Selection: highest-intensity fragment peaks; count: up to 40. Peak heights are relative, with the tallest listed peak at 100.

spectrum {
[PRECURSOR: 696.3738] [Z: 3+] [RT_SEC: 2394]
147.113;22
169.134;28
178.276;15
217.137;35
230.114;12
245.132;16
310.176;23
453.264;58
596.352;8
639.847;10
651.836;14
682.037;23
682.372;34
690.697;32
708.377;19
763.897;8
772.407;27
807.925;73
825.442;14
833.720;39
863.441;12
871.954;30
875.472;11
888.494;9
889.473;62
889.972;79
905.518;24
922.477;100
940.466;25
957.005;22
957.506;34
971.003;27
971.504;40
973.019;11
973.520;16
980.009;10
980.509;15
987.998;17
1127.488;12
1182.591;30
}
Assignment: (carb)-VNGRPLEMIEPRTLQYK
P(correct): 35%
Measured neutral mass: 2086.100 Da
Assigned peaks: y1 (147.113) | y2 (310.176) | y7^2 (453.264) | int(PRTLQ) (596.352) | y10^2 (639.847) | p-17^3 (690.697) | b14^2 (825.442) | y7-17 (888.494) | b15^2 (889.473) | b15^2 13C (889.972) | y7 (905.518) | b8 (940.466) | b16^2 (971.003) | b16^2 13C (971.504) | y16^2 (973.019) | y16^2 13C (973.520) | b10 (1182.591)

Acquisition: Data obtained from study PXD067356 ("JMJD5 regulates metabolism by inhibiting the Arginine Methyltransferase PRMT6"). Organisms in this study: Homo sapiens and Mus musculus. The sample: genotype: JMJD5 wild type. Proteolysis was carried out with trypsin. Peptides were fragmented with HCD and the spectra were recorded on Orbitrap Fusion Lumos.